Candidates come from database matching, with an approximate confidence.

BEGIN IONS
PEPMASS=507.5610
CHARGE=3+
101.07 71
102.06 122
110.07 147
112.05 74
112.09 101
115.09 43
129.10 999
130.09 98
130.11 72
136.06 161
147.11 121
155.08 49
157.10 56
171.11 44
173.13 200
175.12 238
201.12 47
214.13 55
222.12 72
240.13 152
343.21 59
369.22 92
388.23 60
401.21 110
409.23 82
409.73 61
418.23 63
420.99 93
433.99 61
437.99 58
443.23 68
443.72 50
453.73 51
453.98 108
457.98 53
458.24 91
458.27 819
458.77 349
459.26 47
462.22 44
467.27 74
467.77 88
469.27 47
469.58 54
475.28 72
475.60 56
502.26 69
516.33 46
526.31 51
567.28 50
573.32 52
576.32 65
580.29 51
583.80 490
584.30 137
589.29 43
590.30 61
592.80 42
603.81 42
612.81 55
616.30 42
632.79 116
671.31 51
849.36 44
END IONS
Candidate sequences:
- RFIS[Phospho]QELPS[Phospho]QR, 40%
- KY[Phospho]GSGNSRDWAAK via the M+1 peak, 20%
The evidence is split between these peptides.
Peak labels under the best match: a1 at 129.10 | y1 at 175.12 | b4 at 584.30 | b8++ at 526.31

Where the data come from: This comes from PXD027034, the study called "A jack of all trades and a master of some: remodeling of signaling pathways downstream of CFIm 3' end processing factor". Sample origin: Homo sapiens. Sample details: material: cultured cells (cell line). Instrument of acquisition: Q Exactive HF. The fragment scans are low resolution (about ±0.5 m/z).